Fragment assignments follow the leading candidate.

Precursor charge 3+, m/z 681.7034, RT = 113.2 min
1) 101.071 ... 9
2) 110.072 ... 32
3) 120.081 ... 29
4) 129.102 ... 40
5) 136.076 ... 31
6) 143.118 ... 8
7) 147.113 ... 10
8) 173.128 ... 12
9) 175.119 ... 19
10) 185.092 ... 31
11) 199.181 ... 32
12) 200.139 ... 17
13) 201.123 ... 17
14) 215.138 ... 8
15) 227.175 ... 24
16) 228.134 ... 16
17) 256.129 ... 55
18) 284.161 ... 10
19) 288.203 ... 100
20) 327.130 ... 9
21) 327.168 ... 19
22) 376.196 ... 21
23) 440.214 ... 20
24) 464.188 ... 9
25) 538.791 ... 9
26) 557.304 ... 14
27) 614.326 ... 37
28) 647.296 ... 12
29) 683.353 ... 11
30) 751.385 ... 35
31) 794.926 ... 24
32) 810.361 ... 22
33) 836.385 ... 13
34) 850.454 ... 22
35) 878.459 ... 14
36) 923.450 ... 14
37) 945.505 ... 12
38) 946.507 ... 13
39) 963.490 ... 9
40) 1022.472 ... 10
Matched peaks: H immonium (110.072); y1 (175.119); y2 (288.203); GPGD internal (327.130); y7++ (376.196); b11-H2O++ (538.791); y5 (557.304); y6 (614.326); y7 (751.385); y8 (850.454); b18++ (878.459)
Best match: [+43.0058]-AAAAKPNNLSLVVHGPGDLR (prob. 0.90)
PTMs: carbamylation on the N-terminus
Elemental formula: C88H147N29O27
Monoisotopic mass: 2042.1021 Da
Precursor error: -6.7 ppm
Matched intensity: 37%
Bond coverage: 6 of 19
Protein: Sorbitol dehydrogenase (SORD, Q00796)
Residues: 2-21
Order taken from the database: A1-V12, P16-D18

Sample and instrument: Sample origin: Homo sapiens. The sample: material: prostate tissue, FFPE radical prostatectomy; method: Super-SILAC spike-in standard, Q Exactive; extract: whole cell protein extract, FASP digest, SAX fractionation. Enzymatic digestion was performed using trypsin. MS2 fragmentation method: HCD.